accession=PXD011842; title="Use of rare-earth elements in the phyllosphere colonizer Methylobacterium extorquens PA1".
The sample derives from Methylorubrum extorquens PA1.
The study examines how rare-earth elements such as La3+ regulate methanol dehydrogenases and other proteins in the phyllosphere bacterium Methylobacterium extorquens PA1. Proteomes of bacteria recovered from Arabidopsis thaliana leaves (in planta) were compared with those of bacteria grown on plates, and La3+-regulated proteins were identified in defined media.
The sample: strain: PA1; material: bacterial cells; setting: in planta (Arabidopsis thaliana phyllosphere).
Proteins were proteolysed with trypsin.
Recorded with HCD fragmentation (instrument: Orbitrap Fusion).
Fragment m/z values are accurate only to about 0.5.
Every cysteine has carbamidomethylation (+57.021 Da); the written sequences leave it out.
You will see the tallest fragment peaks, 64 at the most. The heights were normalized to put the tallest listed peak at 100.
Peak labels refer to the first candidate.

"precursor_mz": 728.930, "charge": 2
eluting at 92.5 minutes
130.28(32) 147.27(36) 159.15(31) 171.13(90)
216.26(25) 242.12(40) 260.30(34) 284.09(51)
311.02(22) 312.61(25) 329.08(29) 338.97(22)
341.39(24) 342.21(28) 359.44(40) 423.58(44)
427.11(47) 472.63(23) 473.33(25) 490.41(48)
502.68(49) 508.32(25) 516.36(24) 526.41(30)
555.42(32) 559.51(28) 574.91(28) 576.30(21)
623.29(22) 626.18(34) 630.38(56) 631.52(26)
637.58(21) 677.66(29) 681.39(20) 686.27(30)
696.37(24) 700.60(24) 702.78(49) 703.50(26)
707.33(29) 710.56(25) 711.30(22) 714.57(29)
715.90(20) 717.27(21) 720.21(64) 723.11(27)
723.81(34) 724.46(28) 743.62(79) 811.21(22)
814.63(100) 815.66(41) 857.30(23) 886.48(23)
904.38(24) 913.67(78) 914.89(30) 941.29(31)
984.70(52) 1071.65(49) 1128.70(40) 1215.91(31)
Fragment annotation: {"147.27": "y1", "260.30": "y2", "559.51": "y4", "630.38": "y5", "743.62": "y6", "814.63": "y7", "913.67": "y8", "984.70": "y9", "1071.65": "y10", "1128.70": "y11", "1215.91": "y12", "171.13": "b2", "242.12": "b3", "329.08": "b4", "473.33": "b6", "714.57": "b9", "696.37": "b9-H2O", "516.36": "a7", "720.21": "parent-H2O++", "159.15": "imm(W)", "631.52": "y5 isotope", "815.66": "y7 isotope"}
Likeliest peptide: LGASGSAVALAWLLK (99%)
Modifications: none; Chemical formula: C68H113N17O18; Monoisotopic mass: 1455.8449 Da; Matched intensity: 45%; Bond coverage: 12 of 14; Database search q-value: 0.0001